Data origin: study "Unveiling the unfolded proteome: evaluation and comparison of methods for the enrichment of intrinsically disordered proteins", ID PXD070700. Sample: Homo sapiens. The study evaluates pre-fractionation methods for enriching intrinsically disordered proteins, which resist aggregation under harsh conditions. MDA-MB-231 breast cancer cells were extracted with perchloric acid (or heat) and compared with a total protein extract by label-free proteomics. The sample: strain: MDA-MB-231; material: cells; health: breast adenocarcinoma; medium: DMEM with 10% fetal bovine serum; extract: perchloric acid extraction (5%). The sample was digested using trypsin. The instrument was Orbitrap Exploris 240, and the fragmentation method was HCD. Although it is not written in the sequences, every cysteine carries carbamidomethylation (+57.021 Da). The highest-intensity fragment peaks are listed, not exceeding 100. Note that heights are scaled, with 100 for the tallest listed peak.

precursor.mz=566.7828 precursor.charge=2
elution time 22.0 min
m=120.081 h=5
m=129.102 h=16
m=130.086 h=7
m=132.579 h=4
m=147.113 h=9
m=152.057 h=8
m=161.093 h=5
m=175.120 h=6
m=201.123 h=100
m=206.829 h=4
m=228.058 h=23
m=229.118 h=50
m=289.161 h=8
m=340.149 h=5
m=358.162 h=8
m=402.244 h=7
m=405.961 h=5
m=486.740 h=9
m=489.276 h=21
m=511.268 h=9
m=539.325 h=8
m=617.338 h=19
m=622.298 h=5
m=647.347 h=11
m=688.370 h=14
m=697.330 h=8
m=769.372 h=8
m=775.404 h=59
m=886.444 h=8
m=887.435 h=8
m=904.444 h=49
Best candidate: DLESAQSLNR - 99%
Mods: none
Molecular formula: C45H77N15O19
Calculated monoisotopic mass: 1131.5520 Da
Intensity explained: 70%
Bond coverage: 8 of 9
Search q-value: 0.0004
Measured neutral mass: 1131.551 Da
Order not fixed by the main ion series: D1-L2
Fragment matches:
- a2, 201.123
- y7, 775.404
- b2, 229.118
- y8, 904.444
- y4, 489.276
- y5, 617.338
- y6, 688.370
- b3, 358.162
- y2, 289.161
- y8-H2O, 886.444
- y3, 402.244
- y1, 175.120
- b3-H2O, 340.149